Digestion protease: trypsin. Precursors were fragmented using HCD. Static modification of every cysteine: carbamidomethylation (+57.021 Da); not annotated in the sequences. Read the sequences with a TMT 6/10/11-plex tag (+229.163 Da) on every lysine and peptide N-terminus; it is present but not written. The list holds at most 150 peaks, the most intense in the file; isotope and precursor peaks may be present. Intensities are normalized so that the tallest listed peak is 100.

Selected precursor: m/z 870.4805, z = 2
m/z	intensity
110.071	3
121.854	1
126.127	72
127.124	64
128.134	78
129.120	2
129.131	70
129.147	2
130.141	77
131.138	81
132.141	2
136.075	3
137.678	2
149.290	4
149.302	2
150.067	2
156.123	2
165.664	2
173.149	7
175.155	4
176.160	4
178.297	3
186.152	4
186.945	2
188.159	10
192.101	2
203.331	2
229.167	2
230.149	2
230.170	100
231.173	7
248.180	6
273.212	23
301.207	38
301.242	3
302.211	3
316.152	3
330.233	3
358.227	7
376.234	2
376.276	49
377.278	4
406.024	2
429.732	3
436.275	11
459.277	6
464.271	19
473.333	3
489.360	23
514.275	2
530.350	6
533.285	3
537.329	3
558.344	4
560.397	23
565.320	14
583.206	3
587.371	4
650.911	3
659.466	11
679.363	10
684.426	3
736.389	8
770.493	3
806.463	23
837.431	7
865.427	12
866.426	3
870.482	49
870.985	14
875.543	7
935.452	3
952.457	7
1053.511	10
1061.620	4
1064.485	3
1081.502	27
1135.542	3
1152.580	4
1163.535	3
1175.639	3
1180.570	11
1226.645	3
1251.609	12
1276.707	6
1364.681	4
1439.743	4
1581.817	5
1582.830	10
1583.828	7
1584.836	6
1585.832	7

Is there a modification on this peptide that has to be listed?
No, nothing to report.

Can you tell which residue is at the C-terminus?
K, lysine.

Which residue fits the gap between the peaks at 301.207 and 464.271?
Gap 163.064: tyrosine (Y), residue mass 163.063.

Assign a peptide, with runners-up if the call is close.
AYTNGESEVAIK - very strong

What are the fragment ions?
376.276 y1
489.360 y2
560.397 y3
659.466 y4
875.543 y6
1175.639 y9
1276.707 y10
301.207 b1
464.271 b2
565.320 b3
679.363 b4
736.389 b5
865.427 b6
952.457 b7
1081.502 b8
1180.570 b9
1251.609 b10
1364.681 b11
770.493 y5-H2O
1064.485 b8-NH3
1163.535 b9-NH3
273.212 a1
436.275 a2
537.329 a3
837.431 a6
1053.511 a8
1152.580 a9
870.482 parent^2+
316.152 int(SEV)
136.075 Y immonium
230.170 cleaved tag
126.127 tag reporter
127.124 tag reporter
128.134 tag reporter
129.131 tag reporter
130.141 tag reporter
131.138 tag reporter
132.141 tag reporter isotope
231.173 cleaved tag isotope
302.211 b1 isotope
377.278 y1 isotope
866.426 b6 isotope
870.985 parent^2+ isotope

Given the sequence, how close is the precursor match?
The computed m/z is 870.4826; the error is therefore -2.4 ppm.

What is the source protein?
Sodium/potassium/calcium exchanger 3 (SLC24A3, Q9HC58, Homo sapiens), residues 363 to 374; number of other genes with the same peptide: 1.